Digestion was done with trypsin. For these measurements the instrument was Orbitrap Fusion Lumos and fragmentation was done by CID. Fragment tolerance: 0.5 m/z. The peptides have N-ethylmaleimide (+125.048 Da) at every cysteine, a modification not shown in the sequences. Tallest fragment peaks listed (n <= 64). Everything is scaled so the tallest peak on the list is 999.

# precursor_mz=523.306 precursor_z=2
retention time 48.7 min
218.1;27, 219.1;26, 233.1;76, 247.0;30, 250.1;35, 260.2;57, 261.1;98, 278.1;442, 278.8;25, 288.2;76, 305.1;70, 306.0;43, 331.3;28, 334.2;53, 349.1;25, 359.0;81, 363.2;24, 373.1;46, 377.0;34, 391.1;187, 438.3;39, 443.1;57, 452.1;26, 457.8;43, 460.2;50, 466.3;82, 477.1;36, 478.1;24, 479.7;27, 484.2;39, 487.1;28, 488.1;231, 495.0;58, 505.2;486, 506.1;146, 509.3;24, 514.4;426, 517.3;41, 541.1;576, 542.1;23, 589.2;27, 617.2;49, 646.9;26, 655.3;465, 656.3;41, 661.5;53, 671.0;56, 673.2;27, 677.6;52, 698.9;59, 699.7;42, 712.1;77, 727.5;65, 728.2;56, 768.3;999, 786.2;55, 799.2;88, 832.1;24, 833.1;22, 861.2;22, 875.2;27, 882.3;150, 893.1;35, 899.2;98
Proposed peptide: YNLNPALIK
P(correct): 0.99
Other contenders: n/a
Elemental formula: C49H80N12O13
Backbone bonds with an ion: 6 of 8
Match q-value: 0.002
Precursor neutral mass: 1044.597 Da
Residues the ladder does not order: Y1-N2, P5-A6
Fragment matches: a2 at 250.1 | b2-NH3 at 261.1 | b2 at 278.1 | a3 at 363.2 | b3 at 391.1 | b4-H2O at 487.1 | b4-NH3 at 488.1 | b4 at 505.2 | b4 isotope at 506.1 | precursor-H2O++ at 514.4 | y5 at 541.1 | y5 isotope at 542.1 | y6 at 655.3 | b6 at 673.2 | y7 at 768.3 | b7 at 786.2 | y8 or b8-NH3 at 882.3 | b8 at 899.2